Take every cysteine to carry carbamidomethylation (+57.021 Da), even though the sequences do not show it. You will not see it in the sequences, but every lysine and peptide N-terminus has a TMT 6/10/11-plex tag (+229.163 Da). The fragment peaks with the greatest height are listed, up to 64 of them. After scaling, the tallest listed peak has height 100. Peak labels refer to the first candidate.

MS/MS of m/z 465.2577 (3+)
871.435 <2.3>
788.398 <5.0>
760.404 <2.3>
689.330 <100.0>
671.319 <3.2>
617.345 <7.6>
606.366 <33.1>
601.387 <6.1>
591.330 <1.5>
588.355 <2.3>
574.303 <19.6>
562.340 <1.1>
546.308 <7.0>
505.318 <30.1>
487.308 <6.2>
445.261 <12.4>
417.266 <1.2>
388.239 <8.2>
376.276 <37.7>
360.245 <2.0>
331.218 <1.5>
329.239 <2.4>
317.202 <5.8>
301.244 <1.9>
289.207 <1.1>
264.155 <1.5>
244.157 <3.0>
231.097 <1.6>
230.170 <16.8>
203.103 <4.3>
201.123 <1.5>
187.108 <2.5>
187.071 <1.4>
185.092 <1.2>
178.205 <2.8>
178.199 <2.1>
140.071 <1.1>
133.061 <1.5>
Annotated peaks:
* 376.276 = y1 +K
* 505.318 = y2 +E
* 606.366 = y3 +T
* 317.202 = b1 +S
* 388.239 = b2 +A
* 445.261 = b3 +G
* 574.303 = b4 +E
* 689.330 = b5 +D
* 788.398 = b6 +V
* 487.308 = y2-H2O
* 244.157 = y2-H2O++
* 588.355 = y3-H2O
* 671.319 = b5-H2O
* 871.435 = b7-H2O
* 289.207 = a1
* 360.245 = a2
* 417.266 = a3
* 546.308 = a4
* 760.404 = a6
* 187.071 = int. GE
* 201.123 = int. VT
* 203.103 = int. TE-CO
* 231.097 = int. TE
* 230.170 = intact tag
Call: SAGEDVTEK (almost certain)
Mods: only the fixed ones
Formula: C53[13C]8H102N12[15N]2O22
Monoisotopic mass: 1392.7502 Da
Precursor error: +0.8 ppm
Matched intensity: 90%
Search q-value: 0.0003
Taxon: Mus musculus
Measured neutral mass: 1392.751 Da
Residues the ladder does not order: none

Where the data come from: The sample was sourced from Mus musculus. Sample details: run type: fraction series; material: liver; genotype: Hlcs floxed; time: 24 h fasted; tmt mix: eGFP-injected control and iCre-injected Hlcs liver knockout; fraction: 10. The protease used was trypsin. The peptide ions were fragmented by HCD; the mass spectrometer was Orbitrap Fusion Lumos.